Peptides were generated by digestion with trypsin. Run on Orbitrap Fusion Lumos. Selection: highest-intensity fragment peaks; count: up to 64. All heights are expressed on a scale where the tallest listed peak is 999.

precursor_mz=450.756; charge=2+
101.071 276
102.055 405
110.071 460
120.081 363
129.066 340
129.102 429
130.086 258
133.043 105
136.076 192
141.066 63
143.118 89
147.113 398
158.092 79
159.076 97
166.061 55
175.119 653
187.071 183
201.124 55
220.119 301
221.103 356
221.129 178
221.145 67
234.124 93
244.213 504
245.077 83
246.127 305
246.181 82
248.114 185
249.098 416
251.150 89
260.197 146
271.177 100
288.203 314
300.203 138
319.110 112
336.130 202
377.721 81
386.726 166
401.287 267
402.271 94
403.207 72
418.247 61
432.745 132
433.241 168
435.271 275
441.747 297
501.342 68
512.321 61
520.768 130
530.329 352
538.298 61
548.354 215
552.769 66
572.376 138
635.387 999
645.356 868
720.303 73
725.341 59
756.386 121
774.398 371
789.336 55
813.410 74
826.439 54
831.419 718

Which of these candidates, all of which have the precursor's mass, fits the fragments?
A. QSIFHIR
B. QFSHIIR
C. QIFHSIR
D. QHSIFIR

Select D (QHSIFIR). Matched b and y fragment ions: 3 for A, 4 for B, 3 for C and 6 for D.

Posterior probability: 99%
Matched peaks:
y1+ 175.119
y2+ 288.203
y3+ 435.271
y4+ 548.354
y5+ 635.387
y6++ 386.726
y1-NH3+ 158.092
y2-NH3+ 271.177
y3-NH3+ 418.247
y6-H2O++ 377.721
b2-H2O+ 248.114
b2-NH3+ 249.098
b3-NH3+ 336.130
a1+ 101.071
prec-H2O++ 441.747
immonium H 110.071
immonium F 120.081
Further peaks fit a co-eluting peptide: AGEDELIR (2+), giving b2+ 129.066, y3+ 401.287, y4+ 530.329, y5+ 645.356, y6+ 774.398, y7+ 831.419